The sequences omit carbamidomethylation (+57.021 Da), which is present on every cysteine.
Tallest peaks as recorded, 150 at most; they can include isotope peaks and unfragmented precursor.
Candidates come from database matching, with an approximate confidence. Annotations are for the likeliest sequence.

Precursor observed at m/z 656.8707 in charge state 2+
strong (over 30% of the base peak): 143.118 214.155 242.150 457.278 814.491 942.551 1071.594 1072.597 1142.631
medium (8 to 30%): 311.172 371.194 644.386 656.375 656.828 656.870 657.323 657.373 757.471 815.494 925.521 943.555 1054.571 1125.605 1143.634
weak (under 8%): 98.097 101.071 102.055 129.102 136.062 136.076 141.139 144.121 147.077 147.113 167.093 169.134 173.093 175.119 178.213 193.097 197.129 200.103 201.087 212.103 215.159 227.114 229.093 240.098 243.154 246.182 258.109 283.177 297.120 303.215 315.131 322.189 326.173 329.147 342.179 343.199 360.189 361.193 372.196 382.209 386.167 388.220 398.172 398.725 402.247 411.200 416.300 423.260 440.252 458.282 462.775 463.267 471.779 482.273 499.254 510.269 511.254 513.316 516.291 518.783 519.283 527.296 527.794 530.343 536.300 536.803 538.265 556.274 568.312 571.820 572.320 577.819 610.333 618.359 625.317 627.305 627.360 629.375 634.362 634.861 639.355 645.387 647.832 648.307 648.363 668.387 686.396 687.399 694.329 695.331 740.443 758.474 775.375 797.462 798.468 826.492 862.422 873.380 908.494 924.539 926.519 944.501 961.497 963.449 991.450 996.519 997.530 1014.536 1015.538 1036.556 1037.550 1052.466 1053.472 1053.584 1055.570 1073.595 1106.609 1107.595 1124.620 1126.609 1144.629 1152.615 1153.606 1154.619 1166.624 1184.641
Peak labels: no assignments
Rank 1: unassigned
Neutral mass: 1311.727 Da

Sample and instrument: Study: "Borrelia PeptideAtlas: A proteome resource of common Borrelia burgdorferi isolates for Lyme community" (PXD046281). Derived from Borreliella burgdorferi.